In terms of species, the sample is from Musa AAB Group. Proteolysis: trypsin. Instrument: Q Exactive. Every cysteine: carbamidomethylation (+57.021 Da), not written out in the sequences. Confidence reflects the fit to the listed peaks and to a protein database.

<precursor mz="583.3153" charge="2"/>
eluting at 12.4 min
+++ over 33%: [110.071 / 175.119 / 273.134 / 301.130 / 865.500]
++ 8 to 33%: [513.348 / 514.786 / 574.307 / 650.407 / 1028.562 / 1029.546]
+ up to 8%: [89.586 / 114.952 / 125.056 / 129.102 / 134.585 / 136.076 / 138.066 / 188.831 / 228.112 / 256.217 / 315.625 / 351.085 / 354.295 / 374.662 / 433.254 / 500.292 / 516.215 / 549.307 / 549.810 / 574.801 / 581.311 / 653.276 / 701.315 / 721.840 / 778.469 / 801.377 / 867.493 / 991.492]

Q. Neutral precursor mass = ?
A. It is 1164.616 Da, since (m/z − 1.00728) × 2 gives that value.

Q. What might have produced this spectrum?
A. HYSQHPIKR, 0.99

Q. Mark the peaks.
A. 175.12 = y1, 513.35 = y4, 650.41 = y5, 778.47 = y6, 865.50 = y7, 433.25 = y7++, 1028.56 = y8, 514.79 = y8++, 301.13 = b2, 516.22 = b4, 653.28 = b5, 991.49 = b8, 273.13 = a2, 574.31 = prec-H2O++, 574.80 = prec-NH3++, 110.07 = Imm-H, 136.08 = Imm-Y

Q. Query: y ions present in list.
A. y1, y4, y5, y6, y7 and y8.

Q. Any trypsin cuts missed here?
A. The missed-cleavage count is 1, with no cut after K8.

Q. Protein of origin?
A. (wild Malaysian banana) hypothetical protein (GSMUA_177250.1, A0A8D7F9K4, Musa acuminata), residues 88 to 96; the same sequence is also encoded elsewhere (other genes: 7).